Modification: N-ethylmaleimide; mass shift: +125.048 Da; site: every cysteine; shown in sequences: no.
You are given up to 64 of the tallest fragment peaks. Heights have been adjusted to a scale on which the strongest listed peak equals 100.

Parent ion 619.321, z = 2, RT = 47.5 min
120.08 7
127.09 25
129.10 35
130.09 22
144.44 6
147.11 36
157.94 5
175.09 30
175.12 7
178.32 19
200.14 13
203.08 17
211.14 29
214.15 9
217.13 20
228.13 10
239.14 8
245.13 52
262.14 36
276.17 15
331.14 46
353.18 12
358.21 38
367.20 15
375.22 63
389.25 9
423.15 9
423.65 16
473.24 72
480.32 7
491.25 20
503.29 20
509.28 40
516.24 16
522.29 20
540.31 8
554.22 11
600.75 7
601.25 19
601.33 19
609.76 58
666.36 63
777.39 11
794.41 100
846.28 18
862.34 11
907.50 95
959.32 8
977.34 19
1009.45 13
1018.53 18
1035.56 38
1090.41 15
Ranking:
1. AMQIQYNITR (0.99)
Chemical formula: C53H88N16O16S; Monoisotopic mass: 1236.6285 Da; Explained intensity: 38%; Cleavages seen: 8 of 9; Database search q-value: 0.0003
Annotation: 175.09 [a2+], 175.12 [y1+], 203.08 [b2+], 276.17 [y2+], 331.14 [b3+], 389.25 [y3+], 503.29 [y4+], 509.28 [y8-H2O++], 666.36 [y5+], 777.39 [y6-NH3+], 794.41 [y6+], 907.50 [y7+], 1018.53 [y8-NH3+], 1035.56 [y8+]

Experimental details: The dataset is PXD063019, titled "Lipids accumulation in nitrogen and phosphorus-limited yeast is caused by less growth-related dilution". The study covers Yarrowia lipolytica and Rhodotorula toruloides. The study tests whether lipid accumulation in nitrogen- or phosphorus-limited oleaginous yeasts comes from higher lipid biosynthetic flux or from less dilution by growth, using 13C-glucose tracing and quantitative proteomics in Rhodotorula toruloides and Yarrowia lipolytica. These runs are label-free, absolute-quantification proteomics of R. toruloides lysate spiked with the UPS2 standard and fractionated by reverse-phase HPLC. Sample details: strain: IFO0880; material: cells; method: label-free data-dependent acquisition, Orbitrap Fusion Lumos. Enzyme used for proteolysis: trypsin. Spectra were acquired by HCD fragmentation.